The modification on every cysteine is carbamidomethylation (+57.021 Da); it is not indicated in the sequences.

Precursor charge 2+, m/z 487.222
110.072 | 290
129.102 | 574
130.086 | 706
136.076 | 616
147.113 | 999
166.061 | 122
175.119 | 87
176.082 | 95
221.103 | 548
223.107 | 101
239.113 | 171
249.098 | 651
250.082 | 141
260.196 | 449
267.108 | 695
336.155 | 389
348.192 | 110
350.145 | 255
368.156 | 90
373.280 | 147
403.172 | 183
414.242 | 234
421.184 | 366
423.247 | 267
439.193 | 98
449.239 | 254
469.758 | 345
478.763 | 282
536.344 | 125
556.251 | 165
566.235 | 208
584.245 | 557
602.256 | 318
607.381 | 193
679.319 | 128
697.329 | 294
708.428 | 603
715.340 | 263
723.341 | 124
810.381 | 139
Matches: {"YSN[Deamidated]AFTNR": "very low, 35%", "YSNAFTN[Deamidated]R": "very low, 25%"}
Same sequence; the site is what is uncertain.
Precursor neutral mass: 972.429 Da
Ions assigned, assuming the first: y1 = 175.119, y6 = 723.341, y7 = 810.381, b5 = 584.245, b5-18 = 566.235, a2 = 223.107, imm(Y) = 136.076

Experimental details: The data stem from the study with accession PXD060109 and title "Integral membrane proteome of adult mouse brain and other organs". Sample species: Mus musculus. The sample: genotype: wild type; material: intestine; extract: integral membrane fraction (carbonate-extracted); time: adult. Proteolytic enzyme: trypsin.